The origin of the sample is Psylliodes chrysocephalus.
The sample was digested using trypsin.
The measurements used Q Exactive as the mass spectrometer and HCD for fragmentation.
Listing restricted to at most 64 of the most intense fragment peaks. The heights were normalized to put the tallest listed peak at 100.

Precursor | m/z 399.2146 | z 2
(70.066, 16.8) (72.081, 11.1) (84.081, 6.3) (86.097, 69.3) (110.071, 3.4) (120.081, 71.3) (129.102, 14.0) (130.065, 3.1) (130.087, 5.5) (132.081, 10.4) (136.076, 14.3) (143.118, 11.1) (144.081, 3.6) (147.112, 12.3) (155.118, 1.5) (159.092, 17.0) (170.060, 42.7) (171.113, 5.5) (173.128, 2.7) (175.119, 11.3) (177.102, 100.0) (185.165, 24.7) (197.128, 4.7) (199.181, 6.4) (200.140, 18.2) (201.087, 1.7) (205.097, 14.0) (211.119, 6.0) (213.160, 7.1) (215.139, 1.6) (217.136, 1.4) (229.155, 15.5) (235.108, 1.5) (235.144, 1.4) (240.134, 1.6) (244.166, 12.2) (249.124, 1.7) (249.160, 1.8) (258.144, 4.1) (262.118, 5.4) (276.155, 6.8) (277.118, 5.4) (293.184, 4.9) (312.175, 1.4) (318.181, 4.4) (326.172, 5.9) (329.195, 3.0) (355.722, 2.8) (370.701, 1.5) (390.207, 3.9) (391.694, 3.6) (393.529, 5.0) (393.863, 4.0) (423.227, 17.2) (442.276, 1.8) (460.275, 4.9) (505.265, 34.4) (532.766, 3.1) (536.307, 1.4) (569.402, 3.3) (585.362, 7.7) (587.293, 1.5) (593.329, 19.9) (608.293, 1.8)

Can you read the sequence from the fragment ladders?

Precursor m/z = 399.2146, charge = 2+, neutral mass = 796.415 Da.

We read the y series from the C-terminus, starting from water plus a proton (19.018):
y1 147.112: +128.094 = K
y2 276.155: +129.043 = E
y3 423.227: +147.072 = F
y4 536.307: +113.080 = L/I
y5 593.329: +57.022 = G
Difference between MH+ and the last y ion: 204.09 = a gap consistent with F + G

b series, read from the N-terminus, beginning at a proton (1.007):
b2 205.097: +204.090 = a gap consistent with F + G
b3 262.118: +57.021 = G

From these steps alone: {204.090}GLFEK. L stands for leucine or isoleucine, which have the same mass.

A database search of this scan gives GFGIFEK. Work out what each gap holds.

204.090: GF, 204.090 by calculation
Whole peptide: calculated 796.412 Da, measured 796.415.

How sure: confident
Marked peaks:
147.112,y1+
276.155,y2+
423.227,y3+
536.307,y4+
593.329,y5+
370.701,y6++
205.097,b2+
262.118,b3+
129.102,y1-H2O+
130.087,y1-NH3+
258.144,y2-H2O+
177.102,a2+
390.207,precursor-H2O++
143.118,internal GI-CO
171.113,internal GI
249.124,internal FE-CO
277.118,internal FE
318.181,internal FGI
84.081,immonium K-NH3
86.097,immonium L/I
120.081,immonium F